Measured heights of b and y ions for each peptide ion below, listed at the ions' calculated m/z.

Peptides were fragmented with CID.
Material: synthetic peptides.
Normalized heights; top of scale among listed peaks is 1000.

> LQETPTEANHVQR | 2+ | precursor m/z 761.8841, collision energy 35
(242.150, 90) <b2>
(303.178, 70) <y2>
(371.193, 70) <b3>
(402.246, 70) <y3>
(427.217, 20) <y7++>
(472.240, 110) <b4>
(526.268, 90) <y9++>
(539.305, 90) <y4>
(561.265, 30) <b10++>
(569.293, 20) <b5>
(576.791, 170) <y10++>
(641.313, 200) <y11++>
(653.348, 130) <y5>
(670.341, 20) <b6>
(705.342, 40) <y12++>
(724.385, 190) <y6>
(799.383, 30) <b7>
(853.427, 90) <y7>
(870.420, 30) <b8>
(954.475, 60) <y8>
(984.463, 10) <b9>
(1051.528, 1000) <y9>
(1121.522, 40) <b10>
(1152.576, 190) <y10>
(1220.591, 60) <b11>
(1281.618, 170) <y11>
(1348.649, 50) <b12>

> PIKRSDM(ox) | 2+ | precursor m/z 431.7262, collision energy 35
(166.053, 122) <y1>
(211.144, 224) <b2>
(326.658, 102) <y5++>
(349.203, 449) <b6++>
(368.112, 41) <y3>
(383.200, 143) <y6++>
(495.340, 61) <b4>
(524.213, 163) <y4>
(582.372, 41) <b5>
(652.308, 1000) <y5>
(697.399, 347) <b6>
(765.392, 143) <y6>

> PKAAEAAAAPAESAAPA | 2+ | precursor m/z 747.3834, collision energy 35
(258.145, 250) <y3>
(297.192, 10) <b3>
(329.182, 70) <y4>
(368.229, 30) <b4>
(416.214, 20) <y5>
(439.740, 10) <b10++>
(475.259, 10) <b11++>
(497.272, 60) <b5>
(539.780, 40) <b12++>
(545.257, 30) <y6>
(568.309, 170) <b6>
(583.296, 120) <b13++>
(616.294, 120) <y7>
(618.815, 190) <b14++>
(639.346, 390) <b7>
(654.333, 430) <b15++>
(698.857, 140) <y16++>
(702.859, 400) <b16++>
(710.383, 910) <b8>
(713.346, 490) <y8>
(781.420, 660) <b9>
(784.384, 470) <y9>
(855.421, 140) <y10>
(878.473, 110) <b10>
(926.458, 70) <y11>
(949.510, 80) <b11>
(997.495, 70) <y12>
(1078.553, 90) <b12>
(1165.585, 90) <b13>
(1197.575, 20) <y14>
(1236.622, 1000) <b14>
(1268.612, 10) <y15>
(1307.659, 790) <b15>

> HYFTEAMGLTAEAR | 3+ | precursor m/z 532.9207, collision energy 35
(175.119, 20) <y1>
(246.156, 90) <y2>
(274.145, 40) <y5++>
(301.130, 30) <b2>
(330.687, 40) <y6++>
(339.648, 20) <b5++>
(359.198, 80) <y7++>
(375.199, 400) <y3>
(424.718, 80) <y8++>
(440.687, 170) <b7++>
(446.236, 520) <y4>
(448.198, 30) <b3>
(460.237, 70) <y9++>
(469.197, 390) <b8++>
(524.758, 90) <y10++>
(525.739, 270) <b9++>
(547.283, 680) <y5>
(549.246, 20) <b4>
(576.263, 1000) <b10++>
(611.782, 140) <b11++>
(648.816, 20) <y12++>
(660.367, 100) <y6>
(676.303, 160) <b12++>
(678.288, 90) <b5>
(711.822, 100) <b13++>
(717.389, 260) <y7>
(749.325, 430) <b6>
(848.429, 20) <y8>
(880.366, 140) <b7>
(919.467, 20) <y9>
(937.387, 300) <b8>
(1050.471, 30) <b9>

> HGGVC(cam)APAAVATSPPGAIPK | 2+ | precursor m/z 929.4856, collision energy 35
(351.178, 90) <b4>
(357.250, 40) <y3>
(428.287, 20) <y4>
(460.724, 30) <b10++>
(469.769, 10) <y10++>
(485.308, 20) <y5>
(496.243, 20) <b11++>
(511.208, 110) <b5>
(519.303, 20) <y11++>
(554.822, 30) <y12++>
(582.245, 470) <b6>
(590.340, 20) <y13++>
(638.867, 10) <y14++>
(679.298, 640) <b7>
(687.335, 20) <b15++>
(715.846, 30) <b16++>
(750.335, 90) <b8>
(751.364, 90) <b17++>
(754.401, 30) <y16++>
(766.446, 170) <y8>
(803.935, 20) <y17++>
(807.906, 40) <b18++>
(821.372, 240) <b9>
(832.445, 40) <y18++>
(856.433, 80) <b19++>
(860.956, 20) <y19++>
(867.493, 190) <y9>
(920.441, 1000) <b10>
(938.531, 180) <y10>
(991.478, 180) <b11>
(1037.599, 230) <y11>
(1092.526, 170) <b12>
(1108.636, 140) <y12>
(1179.673, 710) <y13>
(1276.726, 860) <y14>
(1347.763, 180) <y15>
(1373.663, 10) <b15>
(1430.685, 20) <b16>
(1501.722, 50) <b17>
(1507.794, 200) <y16>
(1606.862, 40) <y17>
(1614.806, 550) <b18>
(1663.884, 100) <y18>
(1711.858, 10) <b19>
(1720.905, 20) <y19>

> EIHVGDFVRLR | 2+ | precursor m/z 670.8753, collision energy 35
(288.203, 52) <y2>
(326.158, 17) <b6++>
(345.724, 69) <y5++>
(380.193, 345) <b3>
(403.238, 52) <y6++>
(431.748, 17) <y7++>
(444.304, 34) <y3>
(479.261, 121) <b4>
(481.283, 69) <y8++>
(527.277, 34) <b9++>
(536.283, 69) <b5>
(543.373, 52) <y4>
(549.812, 500) <y9++>
(583.819, 52) <b10++>
(606.354, 845) <y10++>
(651.310, 517) <b6>
(690.441, 1000) <y5>
(798.378, 34) <b7>
(805.468, 103) <y6>
(862.489, 293) <y7>
(897.446, 34) <b8>
(961.558, 103) <y8>
(1053.548, 52) <b9>
(1098.617, 34) <y9>
(1166.632, 190) <b10>
(1211.701, 52) <y10>

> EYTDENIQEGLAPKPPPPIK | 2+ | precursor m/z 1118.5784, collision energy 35
(357.250, 40) <y3>
(454.302, 160) <y4>
(509.188, 20) <b4>
(551.355, 140) <y5>
(557.853, 20) <y11++>
(638.230, 30) <b5>
(648.408, 940) <y6>
(686.403, 30) <y13++>
(742.945, 40) <y14++>
(752.273, 50) <b6>
(776.503, 80) <y7>
(794.878, 30) <b14++>
(799.967, 50) <y15++>
(843.404, 40) <b15++>
(864.488, 250) <y16++>
(865.357, 190) <b7>
(873.556, 1000) <y8>
(891.931, 30) <b16++>
(922.002, 50) <y17++>
(944.593, 700) <y9>
(972.525, 170) <y18++>
(988.984, 30) <b18++>
(993.416, 80) <b8>
(1045.526, 40) <b19++>
(1054.057, 60) <y19++>
(1057.677, 140) <y10>
(1179.480, 40) <b10>
(1243.741, 280) <y12>
(1292.564, 140) <b11>
(1363.601, 220) <b12>
(1371.799, 300) <y13>
(1484.884, 90) <y14>
(1588.749, 40) <b14>
(1598.927, 60) <y15>
(1685.802, 30) <b15>
(1727.969, 10) <y16>

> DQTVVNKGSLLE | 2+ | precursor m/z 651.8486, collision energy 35
(244.093, 100) <b2>
(261.145, 150) <y2>
(345.140, 60) <b3>
(374.229, 30) <y3>
(444.209, 110) <b4>
(461.261, 10) <y4>
(518.282, 40) <y5>
(521.780, 230) <b10++>
(530.306, 20) <y10++>
(543.277, 140) <b5>
(578.322, 1000) <b11++>
(594.335, 50) <y11++>
(657.320, 10) <b6>
(760.420, 290) <y7>
(785.415, 60) <b7>
(842.437, 40) <b8>
(859.488, 680) <y8>
(929.469, 100) <b9>
(958.557, 150) <y9>
(1042.553, 470) <b10>
(1059.604, 170) <y10>
(1155.637, 80) <b11>

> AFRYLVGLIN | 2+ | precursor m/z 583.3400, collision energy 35
(219.113, 40) <b2>
(246.145, 240) <y2>
(326.184, 30) <b5++>
(359.229, 50) <y3>
(375.214, 100) <b3>
(375.719, 30) <b6++>
(404.229, 30) <b7++>
(416.250, 240) <y4>
(460.771, 540) <b8++>
(474.287, 170) <y8++>
(515.319, 340) <y5>
(517.313, 1000) <b9++>
(538.277, 250) <b4>
(547.821, 160) <y9++>
(628.403, 50) <y6>
(651.361, 180) <b5>
(750.430, 660) <b6>
(791.466, 130) <y7>
(807.451, 110) <b7>
(920.535, 750) <b8>
(947.567, 30) <y8>
(1033.619, 350) <b9>

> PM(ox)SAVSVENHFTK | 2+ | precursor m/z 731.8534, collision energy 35
(245.095, 170) <b2>
(248.160, 50) <y2>
(332.127, 110) <b3>
(395.229, 110) <y3>
(403.165, 190) <b4>
(437.725, 20) <y7++>
(502.233, 250) <b5>
(532.288, 100) <y4>
(534.743, 80) <b10++>
(589.265, 40) <b6>
(608.277, 80) <b11++>
(609.809, 90) <y11++>
(646.331, 210) <y5>
(658.801, 160) <b12++>
(683.327, 190) <y12++>
(688.333, 130) <b7>
(775.373, 310) <y6>
(817.376, 50) <b8>
(874.442, 210) <y7>
(931.419, 40) <b9>
(961.474, 1000) <y8>
(1060.542, 380) <y9>
(1068.478, 100) <b10>
(1131.579, 130) <y10>
(1215.546, 90) <b11>
(1218.611, 450) <y11>
(1316.594, 30) <b12>

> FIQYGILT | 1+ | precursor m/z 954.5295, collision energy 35
(389.218, 40) <b3>
(552.282, 40) <b4>
(566.318, 120) <y5>
(609.303, 120) <b5>
(694.377, 200) <y6>
(722.387, 850) <b6>
(807.461, 120) <y7>
(835.471, 1000) <b7>

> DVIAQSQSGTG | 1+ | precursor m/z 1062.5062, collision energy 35
(328.187, 30) <b3>
(399.224, 50) <b4>
(449.199, 40) <y5>
(527.282, 130) <b5>
(536.231, 180) <y6>
(614.314, 180) <b6>
(664.290, 150) <y7>
(735.327, 340) <y8>
(742.373, 260) <b7>
(829.405, 550) <b8>
(848.411, 170) <y9>
(886.427, 200) <b9>
(987.474, 1000) <b10>

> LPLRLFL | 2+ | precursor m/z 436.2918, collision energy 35
(132.102, 30) <y1>
(211.144, 50) <b2>
(279.170, 40) <y2>
(324.228, 10) <b3>
(370.745, 210) <b6++>
(379.750, 1000) <y6++>
(480.329, 30) <b4>
(548.355, 40) <y4>
(593.413, 70) <b5>
(661.440, 190) <y5>
(740.482, 140) <b6>
(758.492, 170) <y6>

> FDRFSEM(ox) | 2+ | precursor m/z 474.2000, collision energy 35
(166.053, 367) <y1>
(263.103, 114) <b2>
(295.096, 89) <y2>
(382.128, 114) <y3>
(391.677, 203) <b6++>
(400.666, 228) <y6++>
(419.204, 190) <b3>
(529.196, 89) <y4>
(566.272, 177) <b4>
(653.304, 266) <b5>
(685.297, 203) <y5>
(782.347, 1000) <b6>
(800.324, 127) <y6>